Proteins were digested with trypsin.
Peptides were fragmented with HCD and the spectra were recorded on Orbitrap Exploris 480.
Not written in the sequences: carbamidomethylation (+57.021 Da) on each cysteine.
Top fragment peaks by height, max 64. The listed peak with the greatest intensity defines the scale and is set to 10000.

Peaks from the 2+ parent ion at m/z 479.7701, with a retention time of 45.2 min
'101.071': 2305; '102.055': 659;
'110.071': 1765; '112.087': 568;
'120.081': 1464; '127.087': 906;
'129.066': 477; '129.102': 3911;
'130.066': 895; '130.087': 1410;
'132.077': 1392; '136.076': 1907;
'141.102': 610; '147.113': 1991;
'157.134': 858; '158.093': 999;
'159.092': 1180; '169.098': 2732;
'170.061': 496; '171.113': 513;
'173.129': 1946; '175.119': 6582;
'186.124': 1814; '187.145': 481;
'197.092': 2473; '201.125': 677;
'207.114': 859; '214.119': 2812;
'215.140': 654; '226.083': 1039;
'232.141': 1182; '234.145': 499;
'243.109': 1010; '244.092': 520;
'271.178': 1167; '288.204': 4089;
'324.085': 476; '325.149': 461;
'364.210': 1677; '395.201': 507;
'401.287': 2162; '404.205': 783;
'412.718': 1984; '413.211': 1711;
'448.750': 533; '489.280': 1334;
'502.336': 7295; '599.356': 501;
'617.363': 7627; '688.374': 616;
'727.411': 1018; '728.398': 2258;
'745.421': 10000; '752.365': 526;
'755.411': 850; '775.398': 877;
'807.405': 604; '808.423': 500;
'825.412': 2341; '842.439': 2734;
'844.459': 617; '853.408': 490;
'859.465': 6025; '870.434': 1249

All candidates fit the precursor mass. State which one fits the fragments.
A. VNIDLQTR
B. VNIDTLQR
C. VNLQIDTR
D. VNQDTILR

D; VNQDTILR. A count of matched b and y ions gives 4 for A, 4 for B, 4 for C and 8 for D.

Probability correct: 0.99
Explained peaks: 745.421 y6+, 617.363 y5+, 502.336 y4+, 175.119 y1+, 859.465 y7+, 288.204 y2+, 214.119 b2+, 842.439 y7-NH3+, 197.092 b2-NH3+, 101.071 imm(Q), 728.398 y6-NH3+, 401.287 y3+, 186.124 a2+, 364.210 y6-H2O++, 271.178 y2-NH3+, 727.411 y6-H2O+, 243.109 internal-NQ, 158.093 y1-NH3+, 215.140 internal-TI, 112.087 imm(R-NH3), 244.092 internal-QD, 599.356 y5-H2O+, 187.145 internal-TI-CO, 325.149 b3-NH3+